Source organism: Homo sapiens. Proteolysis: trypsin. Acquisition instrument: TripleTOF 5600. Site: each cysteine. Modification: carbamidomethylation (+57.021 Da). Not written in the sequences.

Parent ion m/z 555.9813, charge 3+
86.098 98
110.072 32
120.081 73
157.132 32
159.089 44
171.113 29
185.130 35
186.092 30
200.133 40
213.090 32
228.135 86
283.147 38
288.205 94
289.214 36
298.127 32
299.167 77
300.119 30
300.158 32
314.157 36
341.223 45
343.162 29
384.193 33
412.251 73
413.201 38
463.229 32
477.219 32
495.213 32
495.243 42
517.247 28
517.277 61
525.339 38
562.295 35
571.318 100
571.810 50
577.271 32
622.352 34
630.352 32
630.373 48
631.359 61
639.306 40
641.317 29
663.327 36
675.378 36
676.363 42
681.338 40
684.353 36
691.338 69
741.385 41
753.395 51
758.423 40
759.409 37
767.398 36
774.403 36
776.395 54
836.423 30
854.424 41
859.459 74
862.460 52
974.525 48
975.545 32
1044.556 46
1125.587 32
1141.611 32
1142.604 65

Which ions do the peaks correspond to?
y2 +IR at 288.205 | y4 +ND at 517.277 | y5 +I at 630.352 | y6 +Q at 758.423 | y7 +T at 859.459 | y9 +AN at 1044.556 | y10 +P at 1141.611 | b2 +AL at 185.130 | b3 +N at 299.167 | b4 +L at 412.251 | b5 +L at 525.339 | y6-NH3 at 741.385 | y10-H2O++ at 562.295 | y12-H2O++ at 675.378 | a2 at 157.132 | int. LNL at 341.223 | int. IND at 343.162 | immonium L/I at 86.098

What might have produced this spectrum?
ALNLLPANTQINDIR
Confidence in the match: 0.99

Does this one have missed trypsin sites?
None.

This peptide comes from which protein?
Vam6/Vps39-like protein (VPS39, Q96JC1), residues 787 to 801.

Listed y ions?
y2, y4, y5, y6, y7, y9 and y10.

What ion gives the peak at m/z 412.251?
m/z 412.251 is identified as b4, representing the first 4 residues (ALNL), charge 1+.